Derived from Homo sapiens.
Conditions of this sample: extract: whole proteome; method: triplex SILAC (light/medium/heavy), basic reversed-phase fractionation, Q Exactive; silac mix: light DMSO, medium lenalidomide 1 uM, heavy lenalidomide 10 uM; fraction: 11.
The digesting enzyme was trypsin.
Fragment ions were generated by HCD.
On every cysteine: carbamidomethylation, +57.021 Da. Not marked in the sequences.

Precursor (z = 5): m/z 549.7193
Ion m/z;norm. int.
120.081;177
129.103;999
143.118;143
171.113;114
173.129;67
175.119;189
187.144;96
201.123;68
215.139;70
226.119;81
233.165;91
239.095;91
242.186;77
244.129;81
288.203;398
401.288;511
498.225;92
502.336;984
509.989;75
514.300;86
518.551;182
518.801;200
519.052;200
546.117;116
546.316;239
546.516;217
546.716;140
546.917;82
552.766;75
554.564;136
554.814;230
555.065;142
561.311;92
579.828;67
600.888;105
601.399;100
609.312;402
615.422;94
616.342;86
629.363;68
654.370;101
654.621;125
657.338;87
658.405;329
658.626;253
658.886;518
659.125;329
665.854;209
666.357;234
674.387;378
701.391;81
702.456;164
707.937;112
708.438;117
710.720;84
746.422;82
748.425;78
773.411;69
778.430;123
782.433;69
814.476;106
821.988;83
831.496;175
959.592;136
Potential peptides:
1. LGLKFDGKNEDLVDKIKESLTLLR - very strong, 99%
Molecular formula: C123H210N32O38; Calculated monoisotopic mass: 2743.5484 Da; Matched intensity: 60%; Bonds covered: 17 of 23; Taxon: Homo sapiens
Ion assignments: 120.081: immonium F | 143.118: a2 | 171.113: b2 | 173.129: int. SL-CO | 175.119: y1 | 187.144: int. LT-CO | 201.123: int. SL | 215.139: int. LT | 242.186: int. LK | 244.129: int. DK | 288.203: y2 | 401.288: y3 | 502.336: y4 | 509.989: y13 3+ | 546.117: precursor-H2O 5+ | 546.316: precursor-NH3 5+ | 546.516: precursor-NH3 5+ isotope | 546.716: precursor-NH3 5+ 2nd isotope | 546.917: precursor-NH3 5+ 3rd isotope | 600.888: y10 2+ | 609.312: b11 2+ | 615.422: y5 | 629.363: y16 3+ | 657.338: b12-NH3 2+ | 658.405: y11 2+ | 665.854: b12 2+ | 666.357: b12 2+ isotope | 674.387: b6 | 702.456: y6 | 707.937: y12 2+ | 708.438: y12 2+ isotope | 710.720: b19 3+ | 778.430: y20 3+ | 814.476: y7-NH3 | 821.988: y14 2+ | 831.496: y7 | 959.592: y8